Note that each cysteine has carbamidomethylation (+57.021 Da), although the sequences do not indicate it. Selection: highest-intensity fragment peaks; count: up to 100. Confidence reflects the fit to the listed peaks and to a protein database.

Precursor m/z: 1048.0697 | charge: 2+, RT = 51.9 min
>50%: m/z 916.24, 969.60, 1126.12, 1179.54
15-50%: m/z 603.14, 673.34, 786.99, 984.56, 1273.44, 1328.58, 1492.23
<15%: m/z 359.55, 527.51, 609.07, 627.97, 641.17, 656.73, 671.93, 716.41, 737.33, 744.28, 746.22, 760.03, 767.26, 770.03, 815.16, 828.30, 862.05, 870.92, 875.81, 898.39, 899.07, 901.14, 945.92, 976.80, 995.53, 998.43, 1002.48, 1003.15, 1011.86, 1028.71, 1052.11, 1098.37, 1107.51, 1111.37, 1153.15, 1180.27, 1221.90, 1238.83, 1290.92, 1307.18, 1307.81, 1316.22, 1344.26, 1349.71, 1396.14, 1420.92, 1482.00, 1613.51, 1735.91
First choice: LMEEDGLQPIPGVIPFIAR
Certainty: 0.90
Modifications: none
Formula: C96H155N23O27S
Protein match: HAD superfamily hydrolase (TIGR01509 family)/HAD superfamily hydrolase (TIGR01549 family) (C8U37_13210, A0A2T5I8A0)
Neutral mass: 2094.125 Da
Order taken from the database: L1-L7, P9-I10, P11-G12, P15-R19
Assignments:
y5: 603.14
y6: 716.41
y7: 815.16
y9: 969.60
y11: 1179.54
y12: 1307.81
b8: 916.24
b10: 1126.12
b7-H2O: 770.03
b8-H2O: 898.39
b8-NH3: 899.07
a7: 760.03
a10: 1098.37

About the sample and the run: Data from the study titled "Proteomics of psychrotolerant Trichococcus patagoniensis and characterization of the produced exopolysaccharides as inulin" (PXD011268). The specimen is from Trichococcus patagoniensis. Conditions of this sample: strain: DSM 18806T; material: cells; treatment: growth at 30 °C; extract: French press lysate, in-gel tryptic digest; fraction: gel slice d. Peptides were generated by digestion with trypsin. Setup: LTQ Orbitrap, CID. MS2 resolution: low (0.5 m/z tolerance).